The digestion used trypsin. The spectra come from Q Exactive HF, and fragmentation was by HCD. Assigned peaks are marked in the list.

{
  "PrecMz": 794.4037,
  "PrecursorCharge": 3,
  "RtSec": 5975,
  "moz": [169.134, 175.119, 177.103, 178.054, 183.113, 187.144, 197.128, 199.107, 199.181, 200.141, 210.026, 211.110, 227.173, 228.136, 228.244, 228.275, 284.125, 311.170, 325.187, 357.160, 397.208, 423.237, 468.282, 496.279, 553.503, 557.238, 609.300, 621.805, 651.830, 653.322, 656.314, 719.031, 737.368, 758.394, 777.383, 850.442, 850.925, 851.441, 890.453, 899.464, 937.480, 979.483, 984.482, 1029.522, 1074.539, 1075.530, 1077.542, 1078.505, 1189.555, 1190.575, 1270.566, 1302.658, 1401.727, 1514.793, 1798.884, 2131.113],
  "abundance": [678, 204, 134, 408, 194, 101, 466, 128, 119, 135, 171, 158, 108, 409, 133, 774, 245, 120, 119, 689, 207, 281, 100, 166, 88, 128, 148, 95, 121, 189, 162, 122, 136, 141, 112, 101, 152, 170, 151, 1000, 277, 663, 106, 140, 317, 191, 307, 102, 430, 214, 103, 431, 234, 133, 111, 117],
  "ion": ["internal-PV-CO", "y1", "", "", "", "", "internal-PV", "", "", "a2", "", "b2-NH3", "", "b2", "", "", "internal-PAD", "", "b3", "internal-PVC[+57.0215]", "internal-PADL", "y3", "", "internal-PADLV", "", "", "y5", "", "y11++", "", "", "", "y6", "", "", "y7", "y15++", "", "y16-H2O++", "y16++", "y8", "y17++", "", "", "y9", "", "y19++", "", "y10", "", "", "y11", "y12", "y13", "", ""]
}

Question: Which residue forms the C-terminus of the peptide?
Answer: Arginine, R.

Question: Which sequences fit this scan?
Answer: {"INPVC[+57.0215]PADLVIDHSIQADFTR": 0.99}

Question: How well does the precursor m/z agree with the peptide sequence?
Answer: The deviation from the calculated m/z of 794.4021 is +2.0 ppm.

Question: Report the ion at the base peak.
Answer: The peak at m/z 899.464 is assigned to y16++, which represents the last 16 residues (PADLVIDHSIQADFTR), charge 2+.

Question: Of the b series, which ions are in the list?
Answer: b2 and b3.

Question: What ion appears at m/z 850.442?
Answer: m/z 850.442: y7, the last 7 residues (IQADFTR), charge 1+.